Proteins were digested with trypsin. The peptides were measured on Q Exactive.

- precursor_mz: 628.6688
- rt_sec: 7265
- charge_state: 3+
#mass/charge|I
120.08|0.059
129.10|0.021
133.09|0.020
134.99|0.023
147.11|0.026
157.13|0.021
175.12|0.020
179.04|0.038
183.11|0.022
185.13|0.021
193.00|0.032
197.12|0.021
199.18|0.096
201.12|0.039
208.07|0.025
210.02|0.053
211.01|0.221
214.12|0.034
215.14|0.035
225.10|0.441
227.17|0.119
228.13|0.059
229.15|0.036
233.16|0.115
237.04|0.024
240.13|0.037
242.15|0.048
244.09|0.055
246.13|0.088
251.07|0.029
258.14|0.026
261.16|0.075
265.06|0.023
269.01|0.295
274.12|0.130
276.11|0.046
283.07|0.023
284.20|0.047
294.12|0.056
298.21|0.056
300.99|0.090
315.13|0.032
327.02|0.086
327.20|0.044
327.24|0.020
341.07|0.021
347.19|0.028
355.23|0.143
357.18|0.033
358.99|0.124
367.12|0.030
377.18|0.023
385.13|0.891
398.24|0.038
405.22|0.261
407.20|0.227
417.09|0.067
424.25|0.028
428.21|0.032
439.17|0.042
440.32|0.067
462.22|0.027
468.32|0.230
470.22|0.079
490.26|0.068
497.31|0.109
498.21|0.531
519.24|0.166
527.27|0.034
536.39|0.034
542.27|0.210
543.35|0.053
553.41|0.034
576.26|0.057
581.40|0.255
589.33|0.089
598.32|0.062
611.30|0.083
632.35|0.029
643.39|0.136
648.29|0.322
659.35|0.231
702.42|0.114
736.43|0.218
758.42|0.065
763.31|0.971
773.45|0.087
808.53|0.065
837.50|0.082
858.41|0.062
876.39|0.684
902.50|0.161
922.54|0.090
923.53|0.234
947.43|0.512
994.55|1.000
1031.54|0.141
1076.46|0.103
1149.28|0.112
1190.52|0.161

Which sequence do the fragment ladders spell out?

The neutral mass calculated from the precursor m/z 628.6688 and charge 3+ is 1882.985 Da.

Take water plus a proton (19.018) as the start and read the y series from the C-terminus:
y1 147.11: +128.09 = K
y3 347.19: +200.08 = a gap that fits A + E (order open)
y4 462.22: +115.03 = D
y5 519.24: +57.02 = G
y6 648.29: +129.05 = E
y7 763.31: +115.02 = D
y8 876.39: +113.08 = L/I
y9 947.43: +71.04 = A
y11 1190.52: +243.09 = a gap that fits D + Q, or E + N, or G + W (order open)
Delta mass, final y ion to intact peptide (MH+): 693.47 = residues not identified by this step

b ions read from the N-terminal end; the starting point is a proton (1.007):
b2 227.17: +226.16 = possibly L/I + L/I
b3 298.21: +71.04 = A
b5 468.32: +170.11 = a gap that fits A + V, or G + L/I (order open)
b6 581.40: +113.08 = L/I
b8 808.53: +227.13 = a gap that fits A + R, or L/I + N, or Q + V (order open)

The complement of y 1190.52 lies 113.08 from b 581.40: L/I
The complement of y 1190.52 lies 114.05 from b 808.53: N
The complement of y 947.43 lies 129.04 from b 808.53: E

Reading, N- to C-terminus: [gap 226.16]A[gap 170.11]LLNEALDEGD[gap 200.08]K (unresolved stretches are given as masses). Any L could be I.

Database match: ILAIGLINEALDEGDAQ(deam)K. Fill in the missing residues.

226.16: IL, 226.168 by calculation
170.11: IG, 170.106 by calculation
200.08: AQ(deam), 200.080 by calculation
Whole peptide: calculated 1882.989 Da, measured 1882.985.

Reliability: 98%
Identified fragments:
129.10	y1-18
147.11	y1
199.18	a2
227.17	b2
242.15	internal AIG
244.09	internal GDA
258.14	y2-18
284.20	internal IGL
298.21	b3
315.13	internal NEA
347.19	y3
355.23	internal LAIG
357.18	internal INE
398.24	internal GLIN
428.21	internal INEA
440.32	a5
462.22	y4
468.32	b5
519.24	y5
553.41	a6
581.40	b6
648.29	y6
763.31	y7
808.53	b8
876.39	y8
947.43	y9
1190.52	y11